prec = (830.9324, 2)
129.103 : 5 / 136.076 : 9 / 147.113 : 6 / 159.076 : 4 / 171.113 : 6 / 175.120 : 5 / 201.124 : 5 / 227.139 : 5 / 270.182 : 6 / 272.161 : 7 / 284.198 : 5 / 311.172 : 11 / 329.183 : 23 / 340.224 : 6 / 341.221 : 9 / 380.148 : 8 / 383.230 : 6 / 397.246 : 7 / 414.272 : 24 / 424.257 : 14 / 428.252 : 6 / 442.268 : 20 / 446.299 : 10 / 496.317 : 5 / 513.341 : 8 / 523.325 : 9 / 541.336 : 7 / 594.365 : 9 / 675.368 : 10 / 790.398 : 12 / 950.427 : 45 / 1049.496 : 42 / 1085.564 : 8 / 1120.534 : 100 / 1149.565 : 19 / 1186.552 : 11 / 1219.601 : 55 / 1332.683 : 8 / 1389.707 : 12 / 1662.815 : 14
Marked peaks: 147.11 is y(1)+, 446.30 is y(4)+, 675.37 is y(6)+, 790.40 is y(7)+, 950.43 is y(8)+, 1049.50 is y(9)+, 1120.53 is y(10)+, 1219.60 is y(11)+, 1332.68 is y(12)+, 1389.71 is y(13)+, 159.08 is b(2)+, 272.16 is b(3)+, 329.18 is b(4)+, 442.27 is b(5)+, 541.34 is b(6)+, 129.10 is y(1)-H2O+, 311.17 is b(4)-H2O+, 424.26 is b(5)-H2O+, 523.33 is b(6)-H2O+, 594.37 is b(7)-H2O+, 414.27 is a(5)+, 513.34 is a(6)+, 171.11 is int(GL), 201.12 is int(SL), 270.18 is int(GLV), 284.20 is int(LGL), 341.22 is int(GLGL)
Best match: TGLGLVAVC(cam)DNDSLVK
Certainty: 0.99
Calculated monoisotopic mass: 1659.8502 Da
Error: +0.0 ppm
Intensity explained: 81%
Backbone bonds with an ion: 11 of 15
Protein match: Arabinose 5-phosphate isomerase (gutQ, A0A7H8UDW0)
Position in protein: 228-243
Precursor neutral mass: 1659.850 Da

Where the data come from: Taxonomy: Enterobacter cloacae. Sample details: strain: ATCC 23355; material: cell lysate; extract: streptavidin enrichment of click-labelled proteins. Enzyme: trypsin. Data acquired on Q Exactive Plus. The peak lists were processed by MaxQuant, which moves fragments of known charge to their 1+ m/z.